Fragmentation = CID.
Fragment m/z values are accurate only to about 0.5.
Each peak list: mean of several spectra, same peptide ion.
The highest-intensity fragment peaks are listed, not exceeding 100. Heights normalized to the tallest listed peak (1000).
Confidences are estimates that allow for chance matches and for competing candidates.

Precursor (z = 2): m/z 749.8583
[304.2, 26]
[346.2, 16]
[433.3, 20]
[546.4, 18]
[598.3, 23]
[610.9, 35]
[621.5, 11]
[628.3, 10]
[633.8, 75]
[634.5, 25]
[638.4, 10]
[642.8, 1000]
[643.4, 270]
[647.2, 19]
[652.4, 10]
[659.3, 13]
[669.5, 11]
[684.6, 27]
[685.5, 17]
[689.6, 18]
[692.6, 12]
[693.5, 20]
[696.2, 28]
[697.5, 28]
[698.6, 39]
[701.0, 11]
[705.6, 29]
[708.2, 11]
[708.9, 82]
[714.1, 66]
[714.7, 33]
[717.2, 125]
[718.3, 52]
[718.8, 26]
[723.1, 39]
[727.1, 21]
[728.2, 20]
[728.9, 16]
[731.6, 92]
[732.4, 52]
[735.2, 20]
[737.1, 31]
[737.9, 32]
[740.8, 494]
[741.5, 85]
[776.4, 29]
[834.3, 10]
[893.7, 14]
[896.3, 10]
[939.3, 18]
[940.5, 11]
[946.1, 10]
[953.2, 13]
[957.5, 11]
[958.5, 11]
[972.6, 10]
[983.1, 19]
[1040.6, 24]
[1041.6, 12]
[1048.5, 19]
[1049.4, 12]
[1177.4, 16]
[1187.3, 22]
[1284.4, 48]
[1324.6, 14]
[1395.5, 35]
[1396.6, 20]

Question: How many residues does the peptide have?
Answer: Length: 12 residues.

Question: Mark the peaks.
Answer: 304.2 y2, 433.3 y3, 642.8 y10++, 723.1 b6, 740.8 precursor-H2O++, 776.4 y6, 1187.3 y9, 1284.4 y10

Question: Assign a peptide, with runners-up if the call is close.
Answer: LTPM[Oxidation]TYETIEER
Estimated confidence: very high, 99%
Could also be: none

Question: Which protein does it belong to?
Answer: Probable fructose-2,6-bisphosphatase C732.02c (SPAC732.02c, Q9URZ7), residues 382 to 393.

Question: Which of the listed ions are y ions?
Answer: y2, y3, y6, y9 and y10.